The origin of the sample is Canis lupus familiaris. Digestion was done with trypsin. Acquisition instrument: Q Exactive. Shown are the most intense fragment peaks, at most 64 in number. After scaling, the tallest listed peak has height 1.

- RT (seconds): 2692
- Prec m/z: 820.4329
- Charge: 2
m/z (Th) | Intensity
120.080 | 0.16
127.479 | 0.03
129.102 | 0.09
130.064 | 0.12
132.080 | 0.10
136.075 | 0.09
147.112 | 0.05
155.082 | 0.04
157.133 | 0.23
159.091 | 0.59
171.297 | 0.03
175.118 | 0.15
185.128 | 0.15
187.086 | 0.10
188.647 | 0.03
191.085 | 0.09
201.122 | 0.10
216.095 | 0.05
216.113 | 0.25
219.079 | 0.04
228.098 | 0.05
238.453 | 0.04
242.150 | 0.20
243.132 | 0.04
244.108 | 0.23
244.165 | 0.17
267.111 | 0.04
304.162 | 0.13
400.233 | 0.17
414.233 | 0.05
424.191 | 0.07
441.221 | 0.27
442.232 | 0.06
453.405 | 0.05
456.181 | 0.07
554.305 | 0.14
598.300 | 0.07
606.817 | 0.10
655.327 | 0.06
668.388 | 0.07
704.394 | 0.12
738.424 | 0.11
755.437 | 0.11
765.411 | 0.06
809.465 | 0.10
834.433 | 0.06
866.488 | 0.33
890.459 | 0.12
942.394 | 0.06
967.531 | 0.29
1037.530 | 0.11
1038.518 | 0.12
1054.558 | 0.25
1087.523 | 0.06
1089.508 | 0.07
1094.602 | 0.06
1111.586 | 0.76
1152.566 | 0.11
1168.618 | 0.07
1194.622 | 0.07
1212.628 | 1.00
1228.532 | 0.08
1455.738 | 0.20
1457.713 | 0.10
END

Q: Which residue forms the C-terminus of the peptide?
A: Arginine (R).

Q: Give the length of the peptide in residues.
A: Its length is 16 residues.

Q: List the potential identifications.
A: ALGWTGSTGAALLHER
Certainty: 0.99

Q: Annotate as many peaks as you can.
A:
* 1212.628 = y12
* 1111.586 = y11
* 159.091 = Imm-W
* 866.488 = y8
* 967.531 = y9
* 441.221 = y3
* 1054.558 = y10
* 216.113 = int GW-28
* 157.133 = a2
* 244.108 = int GW
* 1455.738 = y14
* 242.150 = b3
* 175.118 = y1
* 185.128 = b2
* 554.305 = y4
* 304.162 = y2
* 738.424 = y6
* 1037.530 = y10-17
* 606.817 = y12^2+
* 809.465 = y7
* 1194.622 = y12-18
* 598.300 = y12-17^2+
* 424.191 = y3-17
* 655.327 = b7-18
* 267.111 = int HE

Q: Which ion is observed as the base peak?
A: At m/z 1212.628: y12, corresponding to the last 12 residues (TGSTGAALLHER), charge 1+.

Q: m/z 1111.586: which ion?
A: That peak, m/z 1111.586, is y11: the last 11 residues (GSTGAALLHER), charge 1+.